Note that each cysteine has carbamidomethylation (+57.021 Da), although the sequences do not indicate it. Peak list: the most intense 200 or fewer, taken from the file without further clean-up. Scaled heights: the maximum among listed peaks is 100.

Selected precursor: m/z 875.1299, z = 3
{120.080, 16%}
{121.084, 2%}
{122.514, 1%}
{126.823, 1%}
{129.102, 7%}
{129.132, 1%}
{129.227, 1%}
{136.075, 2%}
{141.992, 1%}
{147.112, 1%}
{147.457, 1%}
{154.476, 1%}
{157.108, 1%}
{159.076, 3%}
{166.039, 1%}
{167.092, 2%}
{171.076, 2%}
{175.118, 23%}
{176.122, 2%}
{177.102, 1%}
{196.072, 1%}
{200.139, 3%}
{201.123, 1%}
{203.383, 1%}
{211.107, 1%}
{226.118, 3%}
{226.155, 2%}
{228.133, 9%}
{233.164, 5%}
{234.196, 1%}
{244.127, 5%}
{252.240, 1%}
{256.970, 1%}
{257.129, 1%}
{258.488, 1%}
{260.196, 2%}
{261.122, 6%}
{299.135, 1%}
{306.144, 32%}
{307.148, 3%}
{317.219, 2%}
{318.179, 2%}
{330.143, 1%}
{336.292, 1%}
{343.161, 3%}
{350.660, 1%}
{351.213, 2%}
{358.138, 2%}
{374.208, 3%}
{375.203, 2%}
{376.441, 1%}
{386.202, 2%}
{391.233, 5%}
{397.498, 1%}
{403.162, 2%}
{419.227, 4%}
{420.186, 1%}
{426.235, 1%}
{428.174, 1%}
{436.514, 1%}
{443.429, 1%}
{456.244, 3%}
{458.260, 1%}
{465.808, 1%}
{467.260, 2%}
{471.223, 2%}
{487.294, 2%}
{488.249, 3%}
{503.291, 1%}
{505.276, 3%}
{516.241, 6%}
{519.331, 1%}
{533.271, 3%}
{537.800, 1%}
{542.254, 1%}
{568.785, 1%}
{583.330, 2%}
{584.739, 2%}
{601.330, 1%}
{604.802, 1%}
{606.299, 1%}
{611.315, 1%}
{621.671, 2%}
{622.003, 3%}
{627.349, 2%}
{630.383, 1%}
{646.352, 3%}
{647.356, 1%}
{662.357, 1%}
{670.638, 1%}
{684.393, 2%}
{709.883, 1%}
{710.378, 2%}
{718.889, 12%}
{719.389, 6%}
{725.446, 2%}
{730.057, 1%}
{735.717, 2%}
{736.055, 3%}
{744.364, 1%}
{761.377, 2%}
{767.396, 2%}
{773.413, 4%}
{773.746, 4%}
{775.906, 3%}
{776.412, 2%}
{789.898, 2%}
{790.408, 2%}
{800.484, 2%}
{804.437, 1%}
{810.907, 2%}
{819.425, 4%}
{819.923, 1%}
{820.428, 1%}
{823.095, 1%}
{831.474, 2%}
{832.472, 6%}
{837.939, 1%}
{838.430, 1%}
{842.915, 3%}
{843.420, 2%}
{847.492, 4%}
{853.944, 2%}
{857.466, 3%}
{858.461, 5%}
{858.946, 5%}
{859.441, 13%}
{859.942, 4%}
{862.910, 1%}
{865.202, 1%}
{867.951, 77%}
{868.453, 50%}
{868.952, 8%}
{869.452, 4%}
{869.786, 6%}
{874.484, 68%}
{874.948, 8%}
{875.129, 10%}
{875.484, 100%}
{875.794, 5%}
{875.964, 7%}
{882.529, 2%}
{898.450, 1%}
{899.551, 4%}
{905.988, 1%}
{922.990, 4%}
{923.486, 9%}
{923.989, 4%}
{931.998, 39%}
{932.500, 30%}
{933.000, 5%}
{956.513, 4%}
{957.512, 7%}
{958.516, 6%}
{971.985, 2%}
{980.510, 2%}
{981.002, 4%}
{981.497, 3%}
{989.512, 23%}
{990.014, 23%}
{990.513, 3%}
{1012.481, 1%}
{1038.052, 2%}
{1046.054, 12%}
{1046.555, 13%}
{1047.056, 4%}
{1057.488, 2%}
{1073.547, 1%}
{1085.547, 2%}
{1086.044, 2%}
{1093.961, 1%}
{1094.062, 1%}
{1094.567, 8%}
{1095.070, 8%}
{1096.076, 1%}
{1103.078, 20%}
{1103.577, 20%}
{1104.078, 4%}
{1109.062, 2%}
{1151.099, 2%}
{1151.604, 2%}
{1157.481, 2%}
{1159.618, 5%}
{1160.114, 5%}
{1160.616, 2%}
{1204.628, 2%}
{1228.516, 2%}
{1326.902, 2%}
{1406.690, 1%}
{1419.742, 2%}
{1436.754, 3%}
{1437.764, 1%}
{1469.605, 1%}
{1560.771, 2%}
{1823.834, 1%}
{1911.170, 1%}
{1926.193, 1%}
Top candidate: TGFINLDKPSNPSSHEVVAWIRR
Confidence in the match: 0.99
Other contenders: none
Theoretical neutral mass: 2622.3667 Da | Share of listed intensity explained: 61% | Backbone bonds with an ion: 16 of 22 | Neutral mass: 2622.368 Da
Annotation:
F immonium: 120.080
F immonium isotope: 121.084
y1-H2O: 157.108
b2: 159.076
y1: 175.118
y1 isotope: 176.122
int. IN-CO: 200.139
int. KP: 226.155
int. IN: 228.133
int. DK: 244.127
int. PSN: 299.135
b3: 306.144
b3 isotope: 307.148
int. GFI: 318.179
int. NLD: 343.161
y5++: 351.213
int. FIN: 375.203
a4: 391.233
b4: 419.227
int. INLD: 456.244
a5: 505.276
b5-NH3: 516.241
b5: 533.271
y9++: 583.330
y4: 630.383
b6: 646.352
b6 isotope: 647.356
y5-NH3: 684.393
y12-H2O++: 709.883
y12-NH3++: 710.378
y12++: 718.889
y12++ isotope: 719.389
b7: 761.377
y13-NH3++: 767.396
y20+++: 773.413
y20+++ isotope: 773.746
y13++: 775.906
y13++ isotope: 776.412
y6: 800.484
y14-NH3++: 810.907
y14++: 819.425
y14++ isotope: 819.923
y14++ 2nd isotope: 820.428
y15-H2O++: 858.946
y15-NH3++: 859.441
y15-NH3++ isotope: 859.942
b16++: 862.910
y15++: 867.951
y15++ isotope: 868.453
y15++ 2nd isotope: 868.952
y15++ 3rd isotope: 869.452
precursor+++: 875.129
y7-NH3: 882.529
y7: 899.551
y16-H2O++: 922.990
y16-NH3++: 923.486
y16-NH3++ isotope: 923.989
y16++: 931.998
y16++ isotope: 932.500
y16++ 2nd isotope: 933.000
y17-H2O++: 980.510
y17-NH3++: 981.002
y17-NH3++ isotope: 981.497
y17++: 989.512
y17++ isotope: 990.014
y17++ 2nd isotope: 990.513
y18++: 1046.054
y18++ isotope: 1046.555
y18++ 2nd isotope: 1047.056
y19-H2O++: 1094.062
y19-NH3++: 1094.567
y19-NH3++ isotope: 1095.070
y19++: 1103.078
y19++ isotope: 1103.577
y19++ 2nd isotope: 1104.078
y20-NH3++: 1151.099
y20-NH3++ isotope: 1151.604
y20++: 1159.618
y20++ isotope: 1160.114
y20++ 2nd isotope: 1160.616
y12-NH3: 1419.742

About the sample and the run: Species: Homo sapiens. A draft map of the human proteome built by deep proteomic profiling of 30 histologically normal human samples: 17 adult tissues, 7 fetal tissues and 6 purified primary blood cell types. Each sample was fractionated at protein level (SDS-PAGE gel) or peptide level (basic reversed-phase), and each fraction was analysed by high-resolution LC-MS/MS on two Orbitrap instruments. Sample conditions: clinical group: histologically normal; time: fetal; material: testis; extract: basic reversed-phase peptide fractionation; method: basic reversed-phase fractionation, LTQ Orbitrap Elite; fraction: 14. Cleaved with trypsin. Fragmentation by HCD.